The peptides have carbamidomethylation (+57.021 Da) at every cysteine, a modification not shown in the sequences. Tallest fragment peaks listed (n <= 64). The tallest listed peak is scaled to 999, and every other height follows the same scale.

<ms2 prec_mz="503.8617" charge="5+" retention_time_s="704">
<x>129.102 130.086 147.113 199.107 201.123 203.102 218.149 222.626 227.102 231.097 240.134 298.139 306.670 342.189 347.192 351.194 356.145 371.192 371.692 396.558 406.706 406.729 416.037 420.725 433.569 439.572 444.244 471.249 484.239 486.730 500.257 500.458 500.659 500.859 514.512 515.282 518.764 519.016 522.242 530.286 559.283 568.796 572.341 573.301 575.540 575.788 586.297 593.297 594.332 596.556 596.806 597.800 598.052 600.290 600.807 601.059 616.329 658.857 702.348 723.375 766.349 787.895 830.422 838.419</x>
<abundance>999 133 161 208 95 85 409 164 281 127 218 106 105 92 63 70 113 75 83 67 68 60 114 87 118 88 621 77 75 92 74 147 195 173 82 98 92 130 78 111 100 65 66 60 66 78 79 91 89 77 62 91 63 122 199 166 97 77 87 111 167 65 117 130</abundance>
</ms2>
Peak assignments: 147.113 -> y1, 218.149 -> y2, 347.192 -> y3, 444.244 -> y4, 222.626 -> y4 2+, 572.341 -> y5, 351.194 -> y6 2+, 830.422 -> y7, 530.286 -> y9 2+, 594.332 -> y10 2+, 396.558 -> y10 3+, 658.857 -> y11 2+, 439.572 -> y11 3+, 723.375 -> y12 2+, 787.895 -> y13 2+, 838.419 -> y14 2+, 559.283 -> y14 3+, 227.102 -> b2, 356.145 -> b3, 484.239 -> b4, 306.670 -> b5 2+, 371.192 -> b6 2+, 420.725 -> b7 2+, 471.249 -> b8 2+, 600.290 -> b10 2+, 129.102 -> y1-H2O, 130.086 -> y1-NH3, 201.123 -> y2-NH3, 342.189 -> y6-H2O 2+, 406.706 -> y7-H2O 2+, 199.107 -> a2, 500.257 -> precursor-H2O 5+, 500.458 -> precursor-NH3 5+, 203.102 -> int. TE-CO, 231.097 -> int. TE, 298.139 -> int. PEA, 515.282 -> int. EEKK, 500.659 -> precursor-NH3 5+ iso1, 500.859 -> precursor-NH3 5+ iso2
Sequences that fit:
* PEEKKEVTEEEKTKEEKPEAK	firm, 99%
Elemental formula: C107H179N27O42 | Error: +0.8 ppm | Intensity explained: 71% | Protein match: Histone deacetylase 1 (HDAC1, Q13547) | Protein positions: 453-473 | Measured neutral mass: 2514.272 Da

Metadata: Species sampled: Homo sapiens. Conditions of this sample: clinical group: histologically normal; time: fetal; material: testis; extract: basic reversed-phase peptide fractionation; method: basic reversed-phase fractionation, LTQ Orbitrap Elite; fraction: 19. Fragmentation by HCD.